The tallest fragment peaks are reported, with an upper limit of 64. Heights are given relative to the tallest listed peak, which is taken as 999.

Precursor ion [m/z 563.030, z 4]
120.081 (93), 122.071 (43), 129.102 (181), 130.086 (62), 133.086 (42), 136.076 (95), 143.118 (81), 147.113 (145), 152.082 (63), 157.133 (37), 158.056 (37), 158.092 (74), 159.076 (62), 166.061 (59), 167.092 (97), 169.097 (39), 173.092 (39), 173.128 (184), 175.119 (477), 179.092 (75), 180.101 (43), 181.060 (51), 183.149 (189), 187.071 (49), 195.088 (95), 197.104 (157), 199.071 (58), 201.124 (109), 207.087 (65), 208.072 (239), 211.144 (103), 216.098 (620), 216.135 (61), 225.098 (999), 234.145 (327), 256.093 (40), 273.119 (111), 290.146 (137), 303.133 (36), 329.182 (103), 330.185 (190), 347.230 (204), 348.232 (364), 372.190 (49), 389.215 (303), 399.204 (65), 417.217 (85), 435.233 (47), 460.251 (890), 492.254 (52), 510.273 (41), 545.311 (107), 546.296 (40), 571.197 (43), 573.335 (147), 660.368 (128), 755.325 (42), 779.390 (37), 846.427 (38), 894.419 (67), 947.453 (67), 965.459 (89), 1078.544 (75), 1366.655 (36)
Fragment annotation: 175.119 y1 | 290.146 y2 | 389.215 y3 | 460.251 y4 | 573.335 y5 | 660.368 y6 | 846.427 y8 | 225.098 b2 | 435.233 b4 | 779.390 b7 | 894.419 b8 | 158.092 y1-NH3 | 273.119 y2-NH3 | 372.190 y3-NH3 | 207.087 b2-H2O | 197.104 a2 | 159.076 int(SA) | 173.128 int(SL-CO) | 183.149 int(PI-CO) | 187.071 int(GE) | 201.124 int(SL) | 211.144 int(PI)
Candidate: SHPILAC(+57.02)DHSAITGESLAVDR (prob. 99%)
Chemical formula: C94H153N29O33S; Intensity explained: 50%; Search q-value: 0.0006; Source protein: Plasma membrane ATPase (KXV57_006029, A0A8H4IC35); Organism: Aspergillus fumigatus; Observed mass: 2248.091 Da; Order taken from the database: S1-H2, P3-I4, L5-C7, H9-T13, G14-E15

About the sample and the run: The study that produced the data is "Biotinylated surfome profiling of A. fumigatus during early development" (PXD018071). The sample was obtained from Aspergillus fumigatus CEA10. Experimental condition: strain: CEA10; extract: SDS buffer extract. Proteins were digested with trypsin. MS/MS acquired on Q Exactive HF.